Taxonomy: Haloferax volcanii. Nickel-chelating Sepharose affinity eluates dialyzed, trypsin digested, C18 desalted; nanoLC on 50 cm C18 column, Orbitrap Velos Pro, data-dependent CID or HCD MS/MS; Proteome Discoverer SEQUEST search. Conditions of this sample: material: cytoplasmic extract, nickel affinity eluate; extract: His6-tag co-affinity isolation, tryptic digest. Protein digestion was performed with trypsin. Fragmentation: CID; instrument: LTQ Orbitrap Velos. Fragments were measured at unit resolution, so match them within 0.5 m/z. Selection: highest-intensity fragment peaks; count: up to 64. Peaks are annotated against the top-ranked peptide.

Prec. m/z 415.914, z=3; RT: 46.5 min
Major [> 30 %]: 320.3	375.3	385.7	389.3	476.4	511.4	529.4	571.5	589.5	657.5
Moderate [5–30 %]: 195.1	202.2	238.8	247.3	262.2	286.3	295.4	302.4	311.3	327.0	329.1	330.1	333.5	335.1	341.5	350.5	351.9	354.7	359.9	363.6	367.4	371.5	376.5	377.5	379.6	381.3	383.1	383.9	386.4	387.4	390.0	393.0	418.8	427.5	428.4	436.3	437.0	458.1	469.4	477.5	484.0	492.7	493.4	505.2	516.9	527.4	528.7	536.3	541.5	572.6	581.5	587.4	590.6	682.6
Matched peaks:
- 262.2: y2
- 295.4: y5++
- 320.3: b6-H2O++
- 350.5: y6-H2O++
- 375.3: y3
- 385.7: b7++
- 436.3: b8++
- 476.4: y4
- 477.5: y4 13C
- 511.4: b5-H2O
- 527.4: b10-H2O++
- 529.4: b5
- 589.5: y5
- 590.6: y5 13C
- 657.5: b6
Proposed sequence: RIGTTQLTLSR - 99%
Modified residues: none; Calculated mass: 1244.7201 Da; Explained intensity: 43%; Bond coverage: 5 of 10; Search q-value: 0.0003; From protein: fructose-bisphosphatase (JK351_18320, A0A8T5C6Z5); Organism: Haloferax volcanii; Measured neutral mass: 1244.720 Da; Order taken from the database: R1-T5, S10-R11